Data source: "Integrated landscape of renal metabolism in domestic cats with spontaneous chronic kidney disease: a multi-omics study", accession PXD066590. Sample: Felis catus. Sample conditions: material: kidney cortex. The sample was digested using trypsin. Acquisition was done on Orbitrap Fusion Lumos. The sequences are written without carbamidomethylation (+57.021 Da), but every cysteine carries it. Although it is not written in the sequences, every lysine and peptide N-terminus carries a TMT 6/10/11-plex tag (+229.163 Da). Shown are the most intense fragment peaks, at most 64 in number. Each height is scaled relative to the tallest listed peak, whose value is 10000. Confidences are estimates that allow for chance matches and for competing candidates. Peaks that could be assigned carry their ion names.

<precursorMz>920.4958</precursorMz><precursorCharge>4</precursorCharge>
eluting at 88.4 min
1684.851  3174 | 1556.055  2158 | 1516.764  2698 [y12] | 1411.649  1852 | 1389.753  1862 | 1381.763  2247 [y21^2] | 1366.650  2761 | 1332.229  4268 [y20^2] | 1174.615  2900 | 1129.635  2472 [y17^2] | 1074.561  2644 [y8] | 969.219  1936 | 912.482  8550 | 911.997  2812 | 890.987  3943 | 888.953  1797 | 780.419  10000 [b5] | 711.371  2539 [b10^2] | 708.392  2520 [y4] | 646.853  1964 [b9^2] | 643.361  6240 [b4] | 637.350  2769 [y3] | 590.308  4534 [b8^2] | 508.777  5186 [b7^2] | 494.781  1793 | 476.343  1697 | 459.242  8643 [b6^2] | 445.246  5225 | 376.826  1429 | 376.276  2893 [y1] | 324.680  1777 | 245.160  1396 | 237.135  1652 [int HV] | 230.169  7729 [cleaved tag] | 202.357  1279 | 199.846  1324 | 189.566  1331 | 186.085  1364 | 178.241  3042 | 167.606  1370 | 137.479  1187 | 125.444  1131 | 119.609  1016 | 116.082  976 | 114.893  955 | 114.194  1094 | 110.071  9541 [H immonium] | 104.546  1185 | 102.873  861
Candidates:
* ALNDHHVYLEGTLLKPN(deam)MVTAGHACTK	0.75
* another sequence or form	0.25
Observed mass: 3677.954 Da